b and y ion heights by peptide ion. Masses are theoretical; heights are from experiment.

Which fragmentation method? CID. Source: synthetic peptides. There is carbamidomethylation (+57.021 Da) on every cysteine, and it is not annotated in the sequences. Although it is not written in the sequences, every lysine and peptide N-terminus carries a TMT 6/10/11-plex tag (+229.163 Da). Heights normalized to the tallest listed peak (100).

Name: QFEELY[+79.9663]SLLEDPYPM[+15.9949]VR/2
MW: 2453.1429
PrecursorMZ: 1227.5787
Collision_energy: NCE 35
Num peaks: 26
358.229 2 b1
505.297 4 b2
518.276 6 y4
634.340 10 b3
681.339 2 y5
763.382 14 b4
778.392 99 y6
876.466 10 b5
893.419 13 y7
910.912 1 y14++
975.434 1 y15++
1022.461 8 y8
1048.968 1 y16++
1119.496 12 b6
1135.545 7 y9
1206.528 7 b7
1248.629 2 y10
1319.612 10 b8
1335.661 5 y11
1432.696 13 b9
1561.739 17 b10
1578.691 10 y12
1676.766 100 b11
1691.775 2 y13
1820.818 1 y14
1936.882 4 b13

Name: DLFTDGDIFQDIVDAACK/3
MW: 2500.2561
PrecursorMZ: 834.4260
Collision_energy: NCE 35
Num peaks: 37
339.694 3 y4++
345.197 5 b1
376.276 50 y1
397.207 2 y5++
446.742 5 y6++
458.281 11 b2
503.284 2 y7++
536.306 86 y2
560.797 7 y8++
605.350 18 b3
607.344 51 y3
624.826 5 y9++
678.381 22 y4
698.361 39 y10++
706.397 22 b4
754.903 24 y11++
793.408 59 y5
812.416 100 y12++
821.424 8 b5
840.927 5 y13++
878.446 2 b6
892.476 24 y6
898.440 7 y14++
948.964 20 y15++
993.473 12 b7
1005.560 7 y7
1022.498 3 y16++
1106.557 40 b8
1120.587 8 y8
1248.646 4 y9
1253.625 11 b9
1381.684 4 b10
1395.714 1 y10
1496.711 10 b11
1508.798 2 y11
1609.795 3 b12
1708.863 3 b13

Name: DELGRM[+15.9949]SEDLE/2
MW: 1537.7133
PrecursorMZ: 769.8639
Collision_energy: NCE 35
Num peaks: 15
345.197 16 b1
400.727 3 b5++
474.240 15 b2
582.282 10 b8++
587.324 9 b3
592.246 2 y5
639.795 100 b9++
644.345 3 b4
696.337 29 b10++
739.281 25 y6
800.446 3 b5
895.383 1 y7
952.404 2 y8
1065.488 8 y9
1194.531 8 y10

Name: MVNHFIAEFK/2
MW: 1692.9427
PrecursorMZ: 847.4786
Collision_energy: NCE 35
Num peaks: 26
361.211 30 b1
376.276 52 y1
429.728 5 b5++
460.279 46 b2
492.292 2 y6++
521.789 5 b7++
523.344 83 y2
560.821 3 y7++
574.322 73 b3
586.310 9 b8++
617.843 5 y8++
652.387 50 y3
659.844 4 b9++
667.377 7 y9++
711.381 73 b4
723.424 100 y4
836.508 81 y5
858.449 51 b5
971.533 63 b6
983.576 88 y6
1042.571 39 b7
1120.635 71 y7
1171.613 66 b8
1234.678 57 y8
1318.682 28 b9
1333.747 41 y9

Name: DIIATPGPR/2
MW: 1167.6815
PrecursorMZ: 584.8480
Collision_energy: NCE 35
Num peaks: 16
175.119 3 y1
213.627 1 y4++
272.172 3 y2
329.193 1 y3
345.197 89 b1
426.246 40 y4
458.281 51 b2
527.294 15 y5
571.365 40 b3
598.331 31 y6
642.402 58 b4
711.415 56 y7
743.450 100 b5
824.499 75 y8
897.524 21 b7
994.577 6 b8

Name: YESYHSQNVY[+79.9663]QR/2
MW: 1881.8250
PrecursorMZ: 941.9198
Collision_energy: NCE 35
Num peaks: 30
393.234 7 b1
487.708 1 y7++
498.735 3 b6++
522.276 21 b2
546.207 11 y3
562.764 1 b7++
609.308 8 b3
619.786 2 b8++
637.769 1 y9++
645.276 7 y4
669.320 3 b9++
681.285 4 y10++
745.807 3 y11++
759.319 8 y5
772.371 18 b4
790.835 7 b10++
854.864 8 b11++
887.377 28 y6
909.430 100 b5
974.409 20 y7
996.462 9 b6
1111.468 18 y8
1124.521 8 b7
1238.564 8 b8
1274.531 7 y9
1337.632 10 b9
1361.563 13 y10
1490.606 4 y11
1580.662 1 b10
1708.721 8 b11

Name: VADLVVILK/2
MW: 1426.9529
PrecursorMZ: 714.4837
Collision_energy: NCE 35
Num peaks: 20
329.239 12 b1
376.276 44 y1
400.276 8 b2
400.794 2 y5++
457.336 1 y6++
489.360 37 y2
514.849 7 y7++
515.303 100 b3
550.368 2 y8++
602.444 41 y3
628.387 39 b4
701.512 45 y4
727.455 41 b5
800.581 28 y5
826.524 43 b6
913.665 69 y6
939.608 31 b7
1028.692 13 y7
1052.692 18 b8
1099.729 27 y8

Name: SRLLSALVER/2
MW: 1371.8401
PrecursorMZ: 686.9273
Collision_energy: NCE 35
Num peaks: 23
304.162 3 y2
317.202 3 b1
394.237 5 y7++
403.230 3 y3
429.274 8 b6++
450.779 2 y8++
473.303 15 b2
485.816 24 b7++
516.314 8 y4
528.830 10 y9++
535.350 34 b8++
586.387 12 b3
587.351 20 y5
599.871 54 b9++
674.383 8 y6
786.503 3 b5
787.467 14 y7
857.541 8 b6
900.551 36 y8
970.625 22 b7
1056.652 7 y9
1069.693 22 b8
1198.736 100 b9

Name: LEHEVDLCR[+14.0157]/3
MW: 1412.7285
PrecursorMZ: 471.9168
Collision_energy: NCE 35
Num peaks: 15
189.135 2 y1
289.142 1 y4++
305.182 45 b3++
343.254 8 b1
349.165 10 y2
369.703 100 b4++
419.237 30 b5++
462.249 13 y3
476.750 3 b6++
533.293 1 b7++
577.276 39 y4
609.356 25 b3
676.345 35 y5
738.398 3 b4
805.387 9 y6

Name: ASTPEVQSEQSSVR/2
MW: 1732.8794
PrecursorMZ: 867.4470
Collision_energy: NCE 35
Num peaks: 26
274.187 1 y2
301.207 15 b1
361.219 3 y3
388.239 20 b2
448.251 4 y4
460.725 1 y8++
489.287 37 b3
576.310 24 y5
623.307 2 y11++
705.353 4 y6
715.382 35 b5
792.385 15 y7
814.451 21 b6
920.443 15 y8
942.509 19 b7
1019.512 26 y9
1029.541 7 b8
1148.554 4 y10
1158.584 22 b9
1245.607 100 y11
1286.643 6 b10
1346.655 14 y12
1373.675 4 b11
1433.687 31 y13
1460.707 4 b12
1559.775 9 b13

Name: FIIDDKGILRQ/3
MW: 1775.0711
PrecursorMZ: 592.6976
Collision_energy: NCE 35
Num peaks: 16
377.239 6 b1
416.262 2 y3
472.316 66 y6++
490.323 9 b2
529.830 100 y7++
595.863 1 b6++
603.407 4 b3
624.374 16 b7++
643.885 6 y9++
680.916 28 b8++
700.427 18 y10++
718.434 48 b4
737.458 22 b9++
815.508 2 b10++
833.461 37 b5
943.625 2 y6

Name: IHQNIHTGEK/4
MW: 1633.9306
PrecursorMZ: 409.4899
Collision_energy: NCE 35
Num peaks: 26
240.660 20 b2++
281.674 2 y3++
304.690 14 b3++
324.857 7 b6+++
332.197 22 y4++
343.254 18 b1
358.540 14 b7+++
361.711 15 b4++
376.276 29 y1
377.547 16 b8+++
385.882 15 y8+++
400.727 100 y5++
418.253 6 b5++
420.561 12 b9+++
431.568 2 y9+++
457.269 6 y6++
480.313 32 b2
486.782 40 b6++
505.318 32 y2
514.290 8 y7++
537.306 3 b7++
562.340 16 y3
565.817 3 b8++
578.320 10 y8++
663.387 4 y4
835.499 4 b5

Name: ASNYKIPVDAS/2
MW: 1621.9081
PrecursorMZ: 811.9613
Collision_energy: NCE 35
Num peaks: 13
488.235 3 y5
502.282 1 b3
511.805 12 b5++
568.347 26 b6++
601.319 1 y6
616.874 1 b7++
665.346 2 b4
666.408 12 b8++
723.922 100 b9++
759.440 19 b10++
958.577 1 y7
1022.604 4 b5
1135.688 9 b6

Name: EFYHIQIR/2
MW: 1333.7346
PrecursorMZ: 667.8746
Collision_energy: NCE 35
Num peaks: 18
288.203 5 y2
333.706 1 y5++
359.213 39 b1
403.705 55 b4++
416.262 10 y3
460.247 28 b5++
488.772 2 y7++
506.281 44 b2
524.277 100 b6++
529.346 18 y4
580.819 26 b7++
669.345 7 b3
806.403 64 b4
829.468 35 y6
919.488 34 b5
976.536 65 y7
1047.546 29 b6
1160.630 26 b7